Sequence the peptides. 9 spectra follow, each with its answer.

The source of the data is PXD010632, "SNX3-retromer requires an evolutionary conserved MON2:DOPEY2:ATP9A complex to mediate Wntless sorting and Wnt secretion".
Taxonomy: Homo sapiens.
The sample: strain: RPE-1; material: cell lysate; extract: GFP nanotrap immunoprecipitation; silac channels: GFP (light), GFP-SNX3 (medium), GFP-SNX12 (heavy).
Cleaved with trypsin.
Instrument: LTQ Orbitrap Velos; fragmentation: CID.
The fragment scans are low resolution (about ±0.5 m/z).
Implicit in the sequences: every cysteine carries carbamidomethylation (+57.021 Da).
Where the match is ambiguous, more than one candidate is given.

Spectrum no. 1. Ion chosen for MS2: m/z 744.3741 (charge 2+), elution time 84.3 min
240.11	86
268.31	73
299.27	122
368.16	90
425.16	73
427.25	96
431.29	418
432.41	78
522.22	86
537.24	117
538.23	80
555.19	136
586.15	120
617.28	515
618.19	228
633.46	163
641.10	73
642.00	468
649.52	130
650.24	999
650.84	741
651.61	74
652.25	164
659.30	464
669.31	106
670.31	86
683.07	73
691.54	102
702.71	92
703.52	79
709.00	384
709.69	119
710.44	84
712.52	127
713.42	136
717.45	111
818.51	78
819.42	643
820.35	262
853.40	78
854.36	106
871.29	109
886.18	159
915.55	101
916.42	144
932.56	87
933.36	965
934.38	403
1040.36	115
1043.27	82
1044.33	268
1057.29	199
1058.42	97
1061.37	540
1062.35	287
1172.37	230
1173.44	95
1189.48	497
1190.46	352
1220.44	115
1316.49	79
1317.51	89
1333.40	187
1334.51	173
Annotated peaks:
268.31  y2 +LK(+8)
431.29  y3 +Y
617.28  y4 +W
819.42  y6 +SD
933.36  y7 +N
1061.37  y8 +Q
1189.48  y9 +Q
1317.51  y10 +Q
659.30  y10^2+
299.27  b3 +GLQ
427.25  b4 +Q
555.19  b5 +Q
669.31  b6 +N
871.29  b8 +SD
1057.29  b9 +W
1220.44  b10 +Y
1333.40  b11 +L
916.42  y7-NH3
1044.33  y8-NH3
1172.37  y9-NH3
537.24  b5-H2O
652.25  b6-NH3
853.40  b8-H2O
854.36  b8-NH3
1040.36  b9-NH3
1316.49  b11-NH3
432.41  y3 iso1
618.19  y4 iso1
820.35  y6 iso1
934.38  y7 iso1
1058.42  b9 iso1
1062.35  y8 iso1
1173.44  y9-NH3 iso1
1190.46  y9 iso1
1334.51  b11 iso1
Sequence: GLQQQNSDWYLK(+8)
Assignment confidence: confident, 99%
Also possible: none
Mass error: +2.7 ppm
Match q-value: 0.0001

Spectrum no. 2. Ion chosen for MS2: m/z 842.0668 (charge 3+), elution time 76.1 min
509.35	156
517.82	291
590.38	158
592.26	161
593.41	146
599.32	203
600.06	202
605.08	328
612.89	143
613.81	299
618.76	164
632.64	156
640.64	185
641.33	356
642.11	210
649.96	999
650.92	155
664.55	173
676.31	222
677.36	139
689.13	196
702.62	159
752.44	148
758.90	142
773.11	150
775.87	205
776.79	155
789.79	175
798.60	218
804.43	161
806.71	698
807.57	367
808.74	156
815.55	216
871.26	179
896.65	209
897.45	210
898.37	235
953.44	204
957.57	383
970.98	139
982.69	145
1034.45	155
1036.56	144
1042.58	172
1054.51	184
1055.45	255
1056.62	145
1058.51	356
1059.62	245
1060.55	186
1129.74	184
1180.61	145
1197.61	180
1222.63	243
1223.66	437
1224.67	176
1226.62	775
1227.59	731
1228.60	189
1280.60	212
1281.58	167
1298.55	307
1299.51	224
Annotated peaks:
957.57  y9
1058.51  y10 +T
1129.74  y11 +A
1226.62  y12 +P
613.81  y12^2+
664.55  y13^2+ +T
897.45  b9
1034.45  b10 +H
1197.61  b11 +Y
599.32  b11^2+
1298.55  b12 +T
649.96  b12^2+
1059.62  y10 iso1
1227.59  y12 iso1
1299.51  b12 iso1
Sequence: DNGDGTHTVHYTPATDGPYTVAVK(+8)
Assignment confidence: fairly confident, 90%
Also possible: none
Mass error: +1.1 ppm
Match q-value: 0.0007

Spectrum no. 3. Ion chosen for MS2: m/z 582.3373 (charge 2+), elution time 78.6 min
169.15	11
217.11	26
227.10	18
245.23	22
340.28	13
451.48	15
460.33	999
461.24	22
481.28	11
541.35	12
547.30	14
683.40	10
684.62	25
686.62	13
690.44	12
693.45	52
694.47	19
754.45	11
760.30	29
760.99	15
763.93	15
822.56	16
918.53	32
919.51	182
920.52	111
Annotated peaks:
693.45  y7
919.51  y9 +PE
460.33  y9^2+
245.23  b2 +LM
683.40  b6
754.45  b7 +A
227.10  b2-H2O
217.11  a2
694.47  y7 iso1
920.52  y9 iso1
Sequence: LMPEIVATASK(+4)
Assignment confidence: confident, 99%
Also possible: none
Mass error: +2.7 ppm
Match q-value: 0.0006

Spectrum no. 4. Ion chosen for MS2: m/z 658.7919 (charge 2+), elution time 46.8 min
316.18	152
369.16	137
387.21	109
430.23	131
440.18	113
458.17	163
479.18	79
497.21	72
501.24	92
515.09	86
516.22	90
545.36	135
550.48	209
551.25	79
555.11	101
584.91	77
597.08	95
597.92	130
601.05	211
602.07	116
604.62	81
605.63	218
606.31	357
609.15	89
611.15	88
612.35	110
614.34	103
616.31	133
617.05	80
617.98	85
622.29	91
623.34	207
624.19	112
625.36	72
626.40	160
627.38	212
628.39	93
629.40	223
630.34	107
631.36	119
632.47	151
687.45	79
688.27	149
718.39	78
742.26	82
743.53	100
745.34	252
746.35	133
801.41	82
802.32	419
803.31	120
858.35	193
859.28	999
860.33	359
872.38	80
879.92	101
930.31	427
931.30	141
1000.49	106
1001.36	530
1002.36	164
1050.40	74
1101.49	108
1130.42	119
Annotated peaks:
688.27  y5
745.34  y6 +G
802.32  y7 +G
859.28  y8 +G
930.31  y9 +A
1001.36  y10 +A
501.24  y10^2+
316.18  b3 +SEV
387.21  b4 +A
458.17  b5 +A
629.40  b8 +GGG
606.31  y12-H2O^2+
369.16  b4-H2O
440.18  b5-H2O
497.21  b6-H2O
611.15  b8-H2O
430.23  a5 or y8^2+
630.34  b8 iso1
746.35  y6 iso1
803.31  y7 iso1
860.33  y8 iso1
931.30  y9 iso1
1002.36  y10 iso1
Sequence: SEVAAGGGSWDDR(+10)
Assignment confidence: confident, 99%
Also possible: none
Mass error: +1.8 ppm
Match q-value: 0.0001

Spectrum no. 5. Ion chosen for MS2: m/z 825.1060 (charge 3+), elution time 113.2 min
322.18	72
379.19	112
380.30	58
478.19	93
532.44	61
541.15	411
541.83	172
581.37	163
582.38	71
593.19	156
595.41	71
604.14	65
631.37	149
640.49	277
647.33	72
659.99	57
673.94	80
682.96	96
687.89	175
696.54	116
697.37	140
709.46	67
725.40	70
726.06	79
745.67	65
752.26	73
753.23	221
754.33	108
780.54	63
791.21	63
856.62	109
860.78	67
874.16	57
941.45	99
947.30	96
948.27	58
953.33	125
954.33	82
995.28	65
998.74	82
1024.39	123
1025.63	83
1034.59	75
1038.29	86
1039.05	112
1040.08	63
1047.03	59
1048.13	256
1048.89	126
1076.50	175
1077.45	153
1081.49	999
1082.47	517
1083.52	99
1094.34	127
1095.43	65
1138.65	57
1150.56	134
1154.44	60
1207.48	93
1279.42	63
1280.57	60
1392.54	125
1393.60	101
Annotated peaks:
581.37  y5
709.46  y6 +Q
856.62  y7 +F
1081.49  y9 +PQ
541.15  y9^2+
752.26  b7
995.28  b10 +GSV
1094.34  b11 +V
1279.42  b14 +GAG
640.49  b14^2+
1392.54  b15 +L
947.30  b19^2+
1047.03  b21^2+ +SI
780.54  y15-H2O^2+
647.33  b6-H2O
791.21  b8-H2O
1076.50  b11-H2O
631.37  b14-H2O^2+
687.89  b15-H2O^2+
582.38  y5 iso1
1082.47  y9 iso1
1280.57  b14 iso1
1393.60  b15 iso1
Sequence: EGPMIHSGSVVGAGLPQFQSISLR(+6)
Assignment confidence: fairly confident, 90%
Also possible: none
Mass error: +2.9 ppm
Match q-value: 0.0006

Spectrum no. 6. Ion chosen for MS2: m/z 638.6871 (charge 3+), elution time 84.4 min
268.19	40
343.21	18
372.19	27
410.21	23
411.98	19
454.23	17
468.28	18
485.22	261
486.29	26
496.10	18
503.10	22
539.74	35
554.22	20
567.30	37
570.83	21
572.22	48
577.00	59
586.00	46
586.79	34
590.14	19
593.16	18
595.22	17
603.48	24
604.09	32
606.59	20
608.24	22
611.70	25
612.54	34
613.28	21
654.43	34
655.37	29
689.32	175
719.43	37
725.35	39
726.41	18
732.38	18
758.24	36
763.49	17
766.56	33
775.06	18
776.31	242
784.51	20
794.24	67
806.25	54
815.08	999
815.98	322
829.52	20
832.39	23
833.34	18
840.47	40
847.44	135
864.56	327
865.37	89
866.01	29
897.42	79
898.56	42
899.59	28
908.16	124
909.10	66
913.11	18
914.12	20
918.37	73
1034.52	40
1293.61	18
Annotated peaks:
454.23  y4
567.30  y5 +L
654.43  y6 +S
725.35  y7 +A
840.47  y8 +D
897.42  y9 +G
1293.61  y13
766.56  y15^2+ +TH
815.08  y16^2+ +P
864.56  y17^2+ +V
908.16  y18^2+ +S
847.44  b8
918.37  b9 +A
726.41  y7 iso1
898.56  y9 iso1
Sequence: VSVPTHPEAVGDASLTVVK(+8)
Assignment confidence: confident, 99%
Also possible: none
Mass error: +2.4 ppm
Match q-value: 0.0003

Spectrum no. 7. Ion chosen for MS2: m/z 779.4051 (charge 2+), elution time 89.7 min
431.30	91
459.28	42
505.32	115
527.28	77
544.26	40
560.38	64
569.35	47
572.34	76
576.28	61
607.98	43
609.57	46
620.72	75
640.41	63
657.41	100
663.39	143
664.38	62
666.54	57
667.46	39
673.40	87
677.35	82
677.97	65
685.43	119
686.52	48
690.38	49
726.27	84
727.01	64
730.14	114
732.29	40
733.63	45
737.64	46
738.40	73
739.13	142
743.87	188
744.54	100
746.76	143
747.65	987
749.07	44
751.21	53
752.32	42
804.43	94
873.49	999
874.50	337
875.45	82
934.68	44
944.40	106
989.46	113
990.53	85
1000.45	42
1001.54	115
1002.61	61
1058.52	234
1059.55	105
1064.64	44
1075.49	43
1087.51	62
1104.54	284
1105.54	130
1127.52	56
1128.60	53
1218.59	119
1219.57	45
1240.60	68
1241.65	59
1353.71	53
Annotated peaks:
431.30  y3 +YLK(+8)
560.38  y4 +E
673.40  y5 +L
804.43  y6 +M
875.45  y7 +A
989.46  y8 +N
1104.54  y9 +D
1240.60  y10 +K(+8)
1353.71  y11 +L
677.35  y11^2+
569.35  b5
1127.52  b10
1087.51  y9-NH3
990.53  y8 iso1
1105.54  y9 iso1
1241.65  y10 iso1
Sequence: GM(ox)LK(+8)DNAMLEYLK(+8)
Assignment confidence: fairly confident, 90%
Also possible: none
Mass error: +2.8 ppm
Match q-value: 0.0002

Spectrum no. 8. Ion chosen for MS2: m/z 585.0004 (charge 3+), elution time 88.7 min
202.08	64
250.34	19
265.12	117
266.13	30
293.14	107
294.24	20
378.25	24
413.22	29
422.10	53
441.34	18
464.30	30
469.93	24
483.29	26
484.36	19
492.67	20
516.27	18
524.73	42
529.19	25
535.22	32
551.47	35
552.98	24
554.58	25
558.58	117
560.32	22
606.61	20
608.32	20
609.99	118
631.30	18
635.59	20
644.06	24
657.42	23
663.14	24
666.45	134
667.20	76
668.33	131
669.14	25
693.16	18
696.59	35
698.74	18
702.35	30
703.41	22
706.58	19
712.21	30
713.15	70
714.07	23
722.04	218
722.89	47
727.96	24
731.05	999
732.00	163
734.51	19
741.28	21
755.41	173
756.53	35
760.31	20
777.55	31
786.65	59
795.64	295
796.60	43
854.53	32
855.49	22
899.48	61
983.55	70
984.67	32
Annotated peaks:
668.33  y5
755.41  y6 +S
378.25  y6^2+
854.53  y7 +V
983.55  y8 +E
560.32  y9^2+ +K(+8)
609.99  y10^2+ +V
731.05  y12^2+ +EI
795.64  y13^2+ +E
293.14  b2 +YE
422.10  b3 +E
535.22  b4 +I
899.48  b7 +VK(+8)E
722.04  y12-H2O^2+
265.12  a2
666.45  y11^2+ or b11-H2O^2+
669.14  y5 iso1
756.53  y6 iso1
855.49  y7 iso1
984.67  y8 iso1
Sequence: YEEIVK(+8)EVSTYIK(+8)K(+8)
Assignment confidence: confident, 99%
Also possible: none
Mass error: +1.3 ppm
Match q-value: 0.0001

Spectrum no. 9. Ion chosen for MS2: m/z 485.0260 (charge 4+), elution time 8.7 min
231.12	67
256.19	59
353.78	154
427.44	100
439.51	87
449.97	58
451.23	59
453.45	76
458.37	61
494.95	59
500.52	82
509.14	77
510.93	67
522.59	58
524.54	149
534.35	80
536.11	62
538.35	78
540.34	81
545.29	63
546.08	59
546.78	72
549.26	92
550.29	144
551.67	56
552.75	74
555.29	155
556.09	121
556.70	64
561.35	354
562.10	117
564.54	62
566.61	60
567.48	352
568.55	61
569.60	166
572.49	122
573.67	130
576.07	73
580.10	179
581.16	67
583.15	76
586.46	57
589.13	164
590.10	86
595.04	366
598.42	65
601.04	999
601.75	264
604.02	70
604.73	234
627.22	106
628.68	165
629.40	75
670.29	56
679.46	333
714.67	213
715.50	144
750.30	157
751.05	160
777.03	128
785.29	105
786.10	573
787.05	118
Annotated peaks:
256.19  y2 +TK(+8)
540.34  y5 +NAV
627.22  y6 +S
427.44  y8^2+ +PE
679.46  y12^2+
750.30  y14^2+ +AA
786.10  y15^2+ +A
524.54  y15^3+
567.48  y16^3+ +E
601.04  y17^3+ +T
509.14  b5
Sequence: K(+8)TEAAATTR(+10)K(+8)PESNAVTK(+8)
Assignment confidence: confident, 99%
Also possible: none
Mass error: +3.6 ppm
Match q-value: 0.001